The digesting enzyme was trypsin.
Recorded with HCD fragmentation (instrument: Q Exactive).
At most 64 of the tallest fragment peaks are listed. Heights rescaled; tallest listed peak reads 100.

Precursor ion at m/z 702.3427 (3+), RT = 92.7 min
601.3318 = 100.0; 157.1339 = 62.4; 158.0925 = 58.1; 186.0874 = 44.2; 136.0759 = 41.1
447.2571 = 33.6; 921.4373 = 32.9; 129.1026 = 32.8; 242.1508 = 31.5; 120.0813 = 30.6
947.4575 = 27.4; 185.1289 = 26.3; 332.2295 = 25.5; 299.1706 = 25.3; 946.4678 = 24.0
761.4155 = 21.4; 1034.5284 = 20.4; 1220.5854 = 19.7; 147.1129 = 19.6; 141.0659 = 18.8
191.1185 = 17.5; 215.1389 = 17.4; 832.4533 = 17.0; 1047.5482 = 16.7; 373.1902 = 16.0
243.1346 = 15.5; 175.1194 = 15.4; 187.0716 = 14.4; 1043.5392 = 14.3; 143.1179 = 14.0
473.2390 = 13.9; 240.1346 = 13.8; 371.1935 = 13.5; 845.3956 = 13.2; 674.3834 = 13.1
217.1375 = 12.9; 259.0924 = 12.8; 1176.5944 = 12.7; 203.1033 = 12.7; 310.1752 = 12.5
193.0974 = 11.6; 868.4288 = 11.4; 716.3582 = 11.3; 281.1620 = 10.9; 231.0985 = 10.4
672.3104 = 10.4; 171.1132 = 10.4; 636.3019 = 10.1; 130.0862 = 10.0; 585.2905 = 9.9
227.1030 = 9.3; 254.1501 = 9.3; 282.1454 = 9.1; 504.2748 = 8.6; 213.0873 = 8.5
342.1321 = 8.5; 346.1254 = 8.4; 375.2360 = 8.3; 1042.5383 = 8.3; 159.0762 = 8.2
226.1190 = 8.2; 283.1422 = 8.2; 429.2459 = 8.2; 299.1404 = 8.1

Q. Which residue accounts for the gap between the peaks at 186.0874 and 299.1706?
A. The spacing of 113.0832 matches leucine or isoleucine (L/I), whose residue mass is 113.0841.

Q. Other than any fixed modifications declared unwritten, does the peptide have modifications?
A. Yes, report deamidation on N17.

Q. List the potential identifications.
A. NALQMLEEETNASGGIN[+0.9840]GKK (0.98)

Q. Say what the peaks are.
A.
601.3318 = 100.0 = unknown; 157.1339 = 62.4 = unknown; 158.0925 = 58.1 = a2; 186.0874 = 44.2 = b2; 136.0759 = 41.1 = unknown
447.2571 = 33.6 = y4; 921.4373 = 32.9 = unknown; 129.1026 = 32.8 = y1-H2O; 242.1508 = 31.5 = unknown; 120.0813 = 30.6 = unknown
947.4575 = 27.4 = unknown; 185.1289 = 26.3 = unknown; 332.2295 = 25.5 = y3; 299.1706 = 25.3 = b3; 946.4678 = 24.0 = unknown
761.4155 = 21.4 = y8; 1034.5284 = 20.4 = unknown; 1220.5854 = 19.7 = unknown; 147.1129 = 19.6 = y1; 141.0659 = 18.8 = unknown
191.1185 = 17.5 = unknown; 215.1389 = 17.4 = unknown; 832.4533 = 17.0 = y9; 1047.5482 = 16.7 = y11; 373.1902 = 16.0 = internal LQM
243.1346 = 15.5 = unknown; 175.1194 = 15.4 = unknown; 187.0716 = 14.4 = unknown; 1043.5392 = 14.3 = unknown; 143.1179 = 14.0 = unknown
473.2390 = 13.9 = unknown; 240.1346 = 13.8 = unknown; 371.1935 = 13.5 = unknown; 845.3956 = 13.2 = unknown; 674.3834 = 13.1 = y7
217.1375 = 12.9 = unknown; 259.0924 = 12.8 = unknown; 1176.5944 = 12.7 = y12; 203.1033 = 12.7 = unknown; 310.1752 = 12.5 = unknown
193.0974 = 11.6 = unknown; 868.4288 = 11.4 = unknown; 716.3582 = 11.3 = unknown; 281.1620 = 10.9 = b3-H2O; 231.0985 = 10.4 = unknown
672.3104 = 10.4 = unknown; 171.1132 = 10.4 = unknown; 636.3019 = 10.1 = unknown; 130.0862 = 10.0 = y1-NH3; 585.2905 = 9.9 = unknown
227.1030 = 9.3 = unknown; 254.1501 = 9.3 = unknown; 282.1454 = 9.1 = b3-NH3; 504.2748 = 8.6 = unknown; 213.0873 = 8.5 = unknown
342.1321 = 8.5 = unknown; 346.1254 = 8.4 = unknown; 375.2360 = 8.3 = unknown; 1042.5383 = 8.3 = unknown; 159.0762 = 8.2 = unknown
226.1190 = 8.2 = unknown; 283.1422 = 8.2 = unknown; 429.2459 = 8.2 = y4-H2O; 299.1404 = 8.1 = unknown